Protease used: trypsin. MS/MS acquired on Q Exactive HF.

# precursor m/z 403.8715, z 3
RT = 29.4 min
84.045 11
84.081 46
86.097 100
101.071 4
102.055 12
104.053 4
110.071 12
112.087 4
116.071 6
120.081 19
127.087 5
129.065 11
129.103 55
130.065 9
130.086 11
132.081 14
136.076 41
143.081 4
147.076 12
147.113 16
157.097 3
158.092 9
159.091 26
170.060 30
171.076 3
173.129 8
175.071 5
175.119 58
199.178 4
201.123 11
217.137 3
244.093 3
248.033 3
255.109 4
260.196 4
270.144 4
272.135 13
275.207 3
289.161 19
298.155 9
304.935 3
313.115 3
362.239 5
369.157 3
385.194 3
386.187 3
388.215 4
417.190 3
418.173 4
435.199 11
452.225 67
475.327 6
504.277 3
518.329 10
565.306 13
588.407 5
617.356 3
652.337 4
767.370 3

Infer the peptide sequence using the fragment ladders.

The neutral mass is 1208.593 Da for the 3+ precursor at m/z 403.8715.

y fragments, read from the C-terminus, starting with one water and one proton (19.018):
y1 175.119: +156.101 = R
y2 289.161: +114.042 = N
y3 452.225: +163.064 = Y
y4 565.306: +113.081 = L/I
y5 652.337: +87.031 = S
y6 767.370: +115.033 = D
From the last y ion to the whole peptide (MH+): 442.23 = a gap of unknown composition

Sequence with mass gaps: <442.23>DSLYNR. I and L are not distinguished.

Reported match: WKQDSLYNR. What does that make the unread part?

442.23 Da is WKQ, whose residues add up to 442.233.
The peptide's calculated mass is 1208.594 Da.

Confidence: 99%
Fragment matches: imm(Q-NH3) (84.045), imm(K-NH3) (84.081), imm(L/I) (86.097), imm(Q) (101.071), imm(R-NH3) (112.087), imm(Y) (136.076), b2²⁺ (158.092), imm(W) (159.091), int SL-CO (173.129), y1 (175.119), int SL (201.123), int QD (244.093), y2-NH3 (272.135), y2 (289.161), b2-NH3 (298.155), y3-NH3 (435.199), y3 (452.225), y4 (565.306), y5 (652.337), y6 (767.370)